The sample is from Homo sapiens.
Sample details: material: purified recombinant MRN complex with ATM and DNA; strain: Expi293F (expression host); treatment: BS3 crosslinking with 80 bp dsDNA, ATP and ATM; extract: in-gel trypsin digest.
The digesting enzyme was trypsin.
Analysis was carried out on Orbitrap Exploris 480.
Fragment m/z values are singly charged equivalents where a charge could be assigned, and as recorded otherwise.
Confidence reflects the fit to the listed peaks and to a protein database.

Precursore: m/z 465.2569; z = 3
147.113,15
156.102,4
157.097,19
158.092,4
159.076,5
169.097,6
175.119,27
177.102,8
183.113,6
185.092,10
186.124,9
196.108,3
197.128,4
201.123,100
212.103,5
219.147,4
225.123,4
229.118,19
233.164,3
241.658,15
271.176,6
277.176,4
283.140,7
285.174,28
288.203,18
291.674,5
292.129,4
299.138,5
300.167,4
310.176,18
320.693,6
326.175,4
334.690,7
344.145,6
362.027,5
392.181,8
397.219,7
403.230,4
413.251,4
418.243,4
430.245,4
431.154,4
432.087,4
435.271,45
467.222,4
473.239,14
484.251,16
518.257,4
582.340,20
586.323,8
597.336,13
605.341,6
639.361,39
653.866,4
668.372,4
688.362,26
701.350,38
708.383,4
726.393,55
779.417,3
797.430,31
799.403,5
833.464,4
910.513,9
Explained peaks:
y1 +R	175.12
y2 +L	288.20
y3 +F	435.27
y4 +F	582.34
y4 2+	291.67
y5 +G	639.36
y6 +S	726.39
y7 +A	797.43
y8 +I	910.51
y10 2+ +NK(+57.02)	605.34
y11 2+ +P	653.87
b2 +SP	185.09
b3 +N	299.14
b4 +K(+57.02)	484.25
b5 +I	597.34
b6 +A	668.37
b6 2+	334.69
y1-NH3	158.09
y2-NH3	271.18
y3-NH3	418.24
y6-H2O	708.38
y7-H2O	779.42
b4-NH3	467.22
b6-NH3 2+	326.18
a2	157.10
internal AS	159.08
internal PN	212.10
internal SGF	292.13
internal NK(+57.02)	300.17
internal PNK(+57.02)	397.22
internal NK(+57.02)I	413.25
ID: SPNK(+57.02)IASGFFLR
Reliability: fairly high
Chemical formula: C64H100N18O17
Mass error: -1.8 ppm
Intensity explained: 50%
Backbone bonds with an ion: 11 of 11
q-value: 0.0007
Protein: Serine-protein kinase ATM (ATM, Q13315)
Organism: Homo sapiens
Observed mass: 1392.749 Da